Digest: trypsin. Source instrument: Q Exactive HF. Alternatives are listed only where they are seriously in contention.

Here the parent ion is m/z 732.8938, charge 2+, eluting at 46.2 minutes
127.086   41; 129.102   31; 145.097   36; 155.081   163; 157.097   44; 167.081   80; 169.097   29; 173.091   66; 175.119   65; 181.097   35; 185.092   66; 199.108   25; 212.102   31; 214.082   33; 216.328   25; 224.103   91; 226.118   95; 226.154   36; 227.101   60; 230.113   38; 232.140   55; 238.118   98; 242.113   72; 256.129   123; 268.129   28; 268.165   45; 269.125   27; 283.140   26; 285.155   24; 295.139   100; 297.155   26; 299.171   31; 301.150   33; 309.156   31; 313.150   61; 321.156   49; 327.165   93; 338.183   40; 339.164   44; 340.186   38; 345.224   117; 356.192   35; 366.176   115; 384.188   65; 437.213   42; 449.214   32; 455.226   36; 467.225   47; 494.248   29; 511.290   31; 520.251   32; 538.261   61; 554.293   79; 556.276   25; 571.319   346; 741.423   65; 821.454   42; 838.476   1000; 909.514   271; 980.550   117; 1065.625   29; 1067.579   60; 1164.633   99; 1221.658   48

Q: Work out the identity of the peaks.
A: 145.097 (a2); 155.081 (b2-H2O); 157.097 (internal PS-CO); 167.081 (internal PS-H2O); 169.097 (internal AP); 173.091 (b2); 175.119 (y1); 185.092 (internal PS); 199.108 (internal PE-CO); 212.102 (internal TAG-H2O); 224.103 (internal GPS-H2O); 226.118 (b3-H2O); 227.101 (internal PE); 230.113 (internal TAG); 232.140 (y2); 238.118 (internal PSA-H2O); 242.113 (internal GPS); 256.129 (internal PSA); 268.165 (internal PGI); 283.140 (b4-H2O); 297.155 (internal AAPG); 301.150 (b4); 313.150 (internal AGPS); 327.165 (internal TAGP); 340.186 (internal IPE); 345.224 (y3); 467.225 (b6-H2O); 538.261 (b7-H2O); 554.293 (y5-NH3); 556.276 (b7); 571.319 (y5); 741.423 (y7); 821.454 (y8-NH3); 838.476 (y8); 909.514 (y9); 980.550 (y10); 1067.579 (y11); 1164.633 (y12); 1221.658 (y13)

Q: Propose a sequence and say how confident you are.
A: {"ATAGPSAAPGIPEIGR": "99%"}

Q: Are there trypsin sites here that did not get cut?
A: None were missed.

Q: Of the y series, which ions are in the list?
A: y1, y2, y3, y5, y7, y8, y9, y10, y11, y12 and y13.

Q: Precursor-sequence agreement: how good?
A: The calculated value is m/z 732.8939, and the resulting error is -0.1 ppm.

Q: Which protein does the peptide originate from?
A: Fimbrin (ALT_4260, A0AAN4PHY6, Aspergillus lentulus), residues 92 to 107.